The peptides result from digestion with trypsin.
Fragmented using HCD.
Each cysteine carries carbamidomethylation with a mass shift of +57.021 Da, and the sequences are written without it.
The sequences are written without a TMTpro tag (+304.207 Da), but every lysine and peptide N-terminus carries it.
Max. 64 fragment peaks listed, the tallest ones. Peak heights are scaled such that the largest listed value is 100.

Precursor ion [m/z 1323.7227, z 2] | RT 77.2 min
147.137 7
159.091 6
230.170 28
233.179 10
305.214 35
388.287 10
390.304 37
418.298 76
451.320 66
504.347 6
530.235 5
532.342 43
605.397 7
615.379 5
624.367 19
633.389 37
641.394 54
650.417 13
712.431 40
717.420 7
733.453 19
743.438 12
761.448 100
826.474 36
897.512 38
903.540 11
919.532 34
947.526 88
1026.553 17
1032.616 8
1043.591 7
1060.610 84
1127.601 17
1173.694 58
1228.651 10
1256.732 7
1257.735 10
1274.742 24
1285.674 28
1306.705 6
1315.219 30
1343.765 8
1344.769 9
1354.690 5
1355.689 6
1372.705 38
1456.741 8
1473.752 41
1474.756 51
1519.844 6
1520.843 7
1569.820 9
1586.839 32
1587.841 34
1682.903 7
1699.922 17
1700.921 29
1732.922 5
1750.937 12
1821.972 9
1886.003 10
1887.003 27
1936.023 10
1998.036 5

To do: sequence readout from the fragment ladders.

The neutral mass of the precursor (m/z 1323.7227, 2+) is 2645.431 Da.

y ions, from the C-terminus, starting at water plus a proton (19.018):
y1 451.320: +432.302 = K(+304.21)
y2 641.394: +190.074 = W(+3.99)
y3 712.431: +71.037 = A
y4 826.474: +114.043 = N
y5 897.512: +71.038 = A
y6 1026.553: +129.041 = E
y7 1127.601: +101.048 = T
y8 1228.651: +101.050 = T
y9 1285.674: +57.023 = G
y10 1372.705: +87.031 = S
y11 1473.752: +101.047 = T
y12 1586.839: +113.087 = L/I
y13 1699.922: +113.083 = L/I
y14 1886.003: +186.081 = W
From the final y ion to the whole peptide (MH+): 760.44 = a gap (residues unknown)

The b-ion series, read from the N-terminus, with a start of 1.007 (one proton):
b1 418.298: +417.291 = L/I with the terminal +304.21
b2 532.342: +114.044 = N
b3 633.389: +101.047 = T
b4 761.448: +128.059 = Q
b5 947.526: +186.078 = W
b6 1060.610: +113.084 = L/I
b7 1173.694: +113.084 = L/I
b8 1274.742: +101.048 = T
b? 1519.844: +245.102 = possibly M + N (order not shown)

The matched peptide reads INTQWLLTSGTTEANAW(+3.99)K and has a calculated mass of 2645.431 Da. The ladders do not distinguish L from I.

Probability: 90%
Assignments: b4 761.448, b5 947.526, b6 1060.610, b1 418.298, y1 451.320, b7 1173.694, y2 641.394, y11+i 1474.756, b2 532.342, y11 1473.752, y3 712.431, y10 1372.705, y5 897.512, a1 390.304, b3 633.389, y4 826.474, tag ion 305.214, y12+i 1587.841, a5 919.532, y12 1586.839, parent-NH3(2+) 1315.219, y13+i 1700.921, y9 1285.674, b8 1274.742, y2-NH3 624.367, a4 733.453, y7 1127.601, y13 1699.922, y6 1026.553, b4-H2O 743.438, b8-H2O+i 1257.735, y8 1228.651, y14 1886.003, b9-H2O+i 1344.769, y12-NH3 1569.820, b9-H2O 1343.765, a6 1032.616, b8-H2O 1256.732, a3 605.397, y13-NH3 1682.903, b6-NH3 1043.591, b11+i 1520.843, immonium W 159.091, b11 1519.844, y10-H2O+i 1355.689, a2 504.347, y10-H2O 1354.690, NTQW internal 530.235, b3-H2O 615.379, b13-NH3 1732.922